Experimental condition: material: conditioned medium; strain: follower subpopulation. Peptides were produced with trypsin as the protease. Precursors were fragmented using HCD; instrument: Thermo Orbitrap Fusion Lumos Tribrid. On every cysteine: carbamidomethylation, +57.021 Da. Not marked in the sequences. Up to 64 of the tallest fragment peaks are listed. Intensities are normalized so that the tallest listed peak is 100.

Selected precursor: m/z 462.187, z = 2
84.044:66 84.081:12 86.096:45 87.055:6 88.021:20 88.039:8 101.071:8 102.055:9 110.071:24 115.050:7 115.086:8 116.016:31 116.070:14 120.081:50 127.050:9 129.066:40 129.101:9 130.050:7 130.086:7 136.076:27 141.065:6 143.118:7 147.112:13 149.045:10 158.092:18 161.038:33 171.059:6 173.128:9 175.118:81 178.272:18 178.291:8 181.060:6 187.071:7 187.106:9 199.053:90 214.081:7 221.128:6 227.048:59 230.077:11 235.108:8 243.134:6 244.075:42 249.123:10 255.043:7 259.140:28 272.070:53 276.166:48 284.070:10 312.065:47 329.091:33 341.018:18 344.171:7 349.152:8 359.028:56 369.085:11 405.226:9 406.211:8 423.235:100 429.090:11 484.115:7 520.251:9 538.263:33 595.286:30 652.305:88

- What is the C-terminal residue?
  Arginine, R.

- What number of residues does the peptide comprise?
  It contains 8 residues.

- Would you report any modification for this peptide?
  Yes, ammonia loss on Q2.

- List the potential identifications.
  CQ(-17.03)GGDFTR
Probability: 0.90

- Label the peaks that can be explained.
  423.235 → y3
652.305 → y6
175.118 → y1
272.070 → b2
120.081 → immonium F
276.166 → y2
312.065 → b3-NH3
244.075 → a2
538.263 → y4
329.091 → b3
595.286 → y5
259.140 → y2-NH3
158.092 → y1-NH3
230.077 → int. GGD
369.085 → b4-NH3
249.123 → int. FT
520.251 → y4-H2O
405.226 → y3-H2O
406.211 → y3-NH3
88.039 → immonium D
115.050 → int. GG
484.115 → b5-NH3
255.043 → b2-NH3
221.128 → int. FT-CO
87.055 → int. GG-CO

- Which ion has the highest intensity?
  m/z 423.235 is assigned as y3, that is, the last 3 residues (FTR), charge 1+.

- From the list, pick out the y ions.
  y1, y2, y3, y4, y5 and y6.

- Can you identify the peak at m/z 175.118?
  The ion y1 accounts for m/z 175.118: the last residue (R), charge 1+.

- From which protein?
  Peptidyl-prolyl cis-trans isomerase A-like 4F (PPIAL4F, P0DN26), residues 62 to 69 (shared; other genes: 5).